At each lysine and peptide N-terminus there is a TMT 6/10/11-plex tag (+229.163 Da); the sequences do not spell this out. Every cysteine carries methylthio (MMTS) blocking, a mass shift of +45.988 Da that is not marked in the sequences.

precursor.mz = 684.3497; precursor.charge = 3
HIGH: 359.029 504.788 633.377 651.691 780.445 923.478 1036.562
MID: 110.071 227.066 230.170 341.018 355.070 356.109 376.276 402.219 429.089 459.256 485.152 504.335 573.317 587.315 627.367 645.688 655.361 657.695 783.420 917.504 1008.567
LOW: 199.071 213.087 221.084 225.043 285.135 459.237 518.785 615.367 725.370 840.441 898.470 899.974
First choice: GDGPVQGT(+79.97)IHFEQK
Match probability: 99%
Molecular formula: C82[13C]8H142N21[15N]2O29P
Mass error: -0.9 ppm
Backbone bonds with an ion: 10 of 13
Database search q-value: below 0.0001
Precursor neutral mass: 2050.027 Da
Order not fixed by the main ion series: G1-D2, P4-V5, T8-I9
Marked peaks:
mz,ion
110.07,imm H
230.17,tag ion
285.14,internal-HF
376.28,y1
402.22,b2
459.24,b3
459.26,y5++
504.34,y2
587.32,b10-H3PO4++
615.37,y3-H2O
627.37,a5
633.38,y3
651.69,precursor-H3PO4+++
655.36,b5
725.37,b12-H3PO4++
780.45,y4
783.42,b6
840.44,b7
917.50,y5
923.48,b8-H3PO4
1036.56,b9-H3PO4

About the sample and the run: The sample was obtained from Mus musculus. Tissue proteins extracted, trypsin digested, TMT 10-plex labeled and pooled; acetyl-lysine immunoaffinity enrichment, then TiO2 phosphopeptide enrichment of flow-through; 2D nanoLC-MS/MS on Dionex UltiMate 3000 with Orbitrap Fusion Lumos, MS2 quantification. The sample: strain: C57BL/6J; material: quadriceps muscle; extract: TiO2 phosphopeptide enrichment (acetyl-lysine flow-through); sex: male; mixed groups: young, aged, aged + Corylin, pooled reference. The protease here was trypsin. MS used: Orbitrap Fusion Lumos.